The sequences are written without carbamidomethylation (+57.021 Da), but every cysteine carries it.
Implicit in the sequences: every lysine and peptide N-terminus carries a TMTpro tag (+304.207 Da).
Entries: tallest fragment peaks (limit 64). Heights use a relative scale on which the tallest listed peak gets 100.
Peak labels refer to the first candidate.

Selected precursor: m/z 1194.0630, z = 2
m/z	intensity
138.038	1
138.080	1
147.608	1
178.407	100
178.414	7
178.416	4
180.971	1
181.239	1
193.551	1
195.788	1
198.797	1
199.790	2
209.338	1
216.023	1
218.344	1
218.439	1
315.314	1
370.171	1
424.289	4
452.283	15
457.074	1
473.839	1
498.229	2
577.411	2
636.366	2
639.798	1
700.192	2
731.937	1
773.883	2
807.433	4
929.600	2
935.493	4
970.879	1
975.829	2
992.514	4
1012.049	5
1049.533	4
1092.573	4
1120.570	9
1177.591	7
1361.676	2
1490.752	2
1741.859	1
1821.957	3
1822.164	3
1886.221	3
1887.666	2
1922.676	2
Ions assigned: 452.283 b1 +F, 636.366 b3 +PS, 807.433 b5 +GN, 935.493 b6 +Q, 992.514 b7 +G, 1049.533 b8 +G, 1120.570 b9 +A, 1177.591 b10 +G, 1361.676 b12 +PS, 424.289 a1, 1092.573 a9, 370.171 internal GPSQ
Peptide call: FPSGNQGGAGPSQGSGGGTGGSVY (90%)
Mods: only the fixed ones
Elemental formula: C94[13C]7H152N28[15N]2O37
Precursor error: +0.2 ppm
Backbone bonds with an ion: 9 of 23
From protein: Transitional endoplasmic reticulum ATPase (VCP, P55072)
Taxon: Homo sapiens
Peptide ends: one end was not made by the enzyme

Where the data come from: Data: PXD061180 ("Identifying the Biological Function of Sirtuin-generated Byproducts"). The sample was sourced from Homo sapiens. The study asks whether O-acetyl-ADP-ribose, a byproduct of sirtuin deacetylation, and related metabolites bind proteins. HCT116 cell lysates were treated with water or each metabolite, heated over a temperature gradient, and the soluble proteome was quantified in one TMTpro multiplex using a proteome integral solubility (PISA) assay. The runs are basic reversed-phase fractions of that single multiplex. Conditions of this sample: strain: HCT116; material: cell lysate; extract: soluble fraction after 48-58 °C heat gradient; multiplexed treatments: water control, O-acetyl-ADP-ribose, ADP-ribose, nicotinamide, NAD, AMP (1 mM each). The proteins were cleaved with trypsin. Instrument used: Orbitrap Fusion Lumos. Fragmentation used: HCD.